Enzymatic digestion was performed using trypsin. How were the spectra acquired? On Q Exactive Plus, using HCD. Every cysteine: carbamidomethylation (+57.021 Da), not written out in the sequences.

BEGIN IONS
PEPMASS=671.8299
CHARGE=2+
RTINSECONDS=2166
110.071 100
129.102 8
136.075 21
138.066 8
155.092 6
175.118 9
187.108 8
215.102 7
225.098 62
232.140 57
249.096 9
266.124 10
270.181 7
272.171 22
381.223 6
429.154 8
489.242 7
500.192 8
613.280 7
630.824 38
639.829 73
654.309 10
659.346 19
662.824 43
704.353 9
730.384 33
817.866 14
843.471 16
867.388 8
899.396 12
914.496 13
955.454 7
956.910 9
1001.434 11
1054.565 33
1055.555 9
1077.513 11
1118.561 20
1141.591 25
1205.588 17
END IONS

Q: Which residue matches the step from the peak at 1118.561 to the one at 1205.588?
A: Delta = 87.027; match: serine (S) (residue mass 87.032).

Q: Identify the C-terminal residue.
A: Arginine (R)

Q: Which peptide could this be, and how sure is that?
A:
* HSGM(ox)AIAGLAADGR	0.99

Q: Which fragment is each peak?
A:
m/z 175.118: y1 +R
m/z 232.140: y2 +G
m/z 489.242: y5 +AAD
m/z 659.346: y7 +GL
m/z 730.384: y8 +A
m/z 843.471: y9 +I
m/z 914.496: y10 +A
m/z 1118.561: y12 +GM(ox)
m/z 1205.588: y13 +S
m/z 225.098: b2 +HS
m/z 429.154: b4 +GM(ox)
m/z 500.192: b5 +A
m/z 613.280: b6 +I
m/z 1054.565: y12-64
m/z 1141.591: y13-64
m/z 639.829: p-64^2+
m/z 662.824: p-18^2+
m/z 110.071: imm(H)

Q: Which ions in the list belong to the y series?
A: y1, y2, y5, y7, y8, y9, y10, y12 and y13.

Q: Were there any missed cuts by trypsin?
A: No.

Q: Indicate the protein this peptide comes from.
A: Proteasome subunit alpha type (MARPO_0008s0273, A0A2R6XN50), residues 73 to 86.

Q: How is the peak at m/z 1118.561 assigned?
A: The peak at m/z 1118.561 is the ion y12, which here means the last 12 residues (GMAIAGLAADGR), charge 1+.